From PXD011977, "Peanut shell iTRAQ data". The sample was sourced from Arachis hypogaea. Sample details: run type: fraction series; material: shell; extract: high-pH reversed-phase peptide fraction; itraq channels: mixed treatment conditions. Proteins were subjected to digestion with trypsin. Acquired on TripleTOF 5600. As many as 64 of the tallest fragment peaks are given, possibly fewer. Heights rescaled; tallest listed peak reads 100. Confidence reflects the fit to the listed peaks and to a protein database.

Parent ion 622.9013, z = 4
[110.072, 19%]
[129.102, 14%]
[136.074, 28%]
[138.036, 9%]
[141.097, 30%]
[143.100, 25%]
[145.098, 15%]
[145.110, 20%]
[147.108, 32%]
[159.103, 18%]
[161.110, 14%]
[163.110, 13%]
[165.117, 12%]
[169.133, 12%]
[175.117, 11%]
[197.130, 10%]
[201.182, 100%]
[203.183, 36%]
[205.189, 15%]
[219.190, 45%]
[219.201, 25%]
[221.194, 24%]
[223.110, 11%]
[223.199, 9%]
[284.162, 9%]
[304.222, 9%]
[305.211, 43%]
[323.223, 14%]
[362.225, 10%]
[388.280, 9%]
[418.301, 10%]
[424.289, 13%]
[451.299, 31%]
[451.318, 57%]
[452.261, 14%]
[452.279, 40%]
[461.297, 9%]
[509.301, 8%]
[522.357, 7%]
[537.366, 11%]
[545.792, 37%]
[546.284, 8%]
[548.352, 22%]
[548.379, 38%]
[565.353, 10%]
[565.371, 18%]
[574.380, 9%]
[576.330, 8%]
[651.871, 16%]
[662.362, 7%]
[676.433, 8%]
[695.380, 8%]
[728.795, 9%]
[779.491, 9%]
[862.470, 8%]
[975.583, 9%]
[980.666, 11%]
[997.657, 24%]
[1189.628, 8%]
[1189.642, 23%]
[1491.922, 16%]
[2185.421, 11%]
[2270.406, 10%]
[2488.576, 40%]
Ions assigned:
451.32	y1 +K[+304.2054]
548.38	y2 +P
980.67	y3 +K[+304.2054]
548.35	y4^2+ +D
1491.92	y8
452.28	b1 +[+304.2054]-F
565.37	b2 +L
997.66	b3 +K[+304.2054]
424.29	a1
537.37	a2
2488.58	precursor
284.16	internal-PVS
305.21	intact tag
Peptide: [+304.2054]-FLK[+304.2054]PVSIDK[+304.2054]PK[+304.2054]
Confidence: very strong
Modifications: an iTRAQ 8-plex tag on the N-terminus, an iTRAQ 8-plex tag on K3, an iTRAQ 8-plex tag on K9 and an iTRAQ 8-plex tag on K11 | Chemical formula: C89[13C]28H198N26[15N]4O27 | Explained intensity: 28% | Backbone bonds with an ion: 7 of 10 | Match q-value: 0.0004 | Order not shown by the fragments: P4-I7